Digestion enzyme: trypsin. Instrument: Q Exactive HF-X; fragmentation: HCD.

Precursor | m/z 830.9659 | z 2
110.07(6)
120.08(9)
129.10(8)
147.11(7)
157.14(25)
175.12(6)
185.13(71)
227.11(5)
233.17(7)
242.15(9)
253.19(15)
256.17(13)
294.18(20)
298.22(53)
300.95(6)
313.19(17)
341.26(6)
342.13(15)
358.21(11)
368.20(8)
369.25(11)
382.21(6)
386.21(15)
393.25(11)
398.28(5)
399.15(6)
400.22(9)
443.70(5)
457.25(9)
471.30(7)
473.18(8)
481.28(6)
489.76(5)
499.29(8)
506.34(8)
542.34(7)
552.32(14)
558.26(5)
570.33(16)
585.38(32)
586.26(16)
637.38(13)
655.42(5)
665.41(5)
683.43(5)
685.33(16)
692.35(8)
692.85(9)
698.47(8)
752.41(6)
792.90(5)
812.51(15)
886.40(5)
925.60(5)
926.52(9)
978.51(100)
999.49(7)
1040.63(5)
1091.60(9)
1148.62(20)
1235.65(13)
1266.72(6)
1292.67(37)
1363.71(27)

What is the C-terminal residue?
Lysine, symbol K.

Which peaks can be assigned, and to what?
978.51 = y8, 185.13 = b2, 298.22 = b3, 1292.67 = y12, 1363.71 = y13, 157.14 = a2, 1148.62 = y10, 294.18 = y2, 313.19 = int AIAG, 586.26 = int PEDML, 570.33 = b7, 685.33 = int PEDMLV, 342.13 = int PED, 552.32 = b7-H2O, 637.38 = y5, 256.17 = int AIA, 1235.65 = y11, 393.25 = y3, 369.25 = b4, 242.15 = int IAG, 1091.60 = y9, 120.08 = imm. F, 473.18 = int PEDM, 129.10 = y1-H2O, 506.34 = y4, 542.34 = a7, 147.11 = y1, 752.41 = y6, 341.26 = a4, 665.41 = b8-H2O, 489.76 = y8(2+), 227.11 = int PE

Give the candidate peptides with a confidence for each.
1. LAIAGSGLPEDMLVFK | 99%

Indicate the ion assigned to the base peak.
The ion observed at m/z 978.51 is y8. It represents the last 8 residues (PEDMLVFK), charge 1+.

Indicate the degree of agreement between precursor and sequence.
The calculated m/z comes out at 830.9526, for an error of +16.0 ppm.

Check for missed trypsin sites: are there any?
Missed cleavages: none.

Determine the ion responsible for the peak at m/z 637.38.
m/z 637.38: y5, the last 5 residues (MLVFK), charge 1+.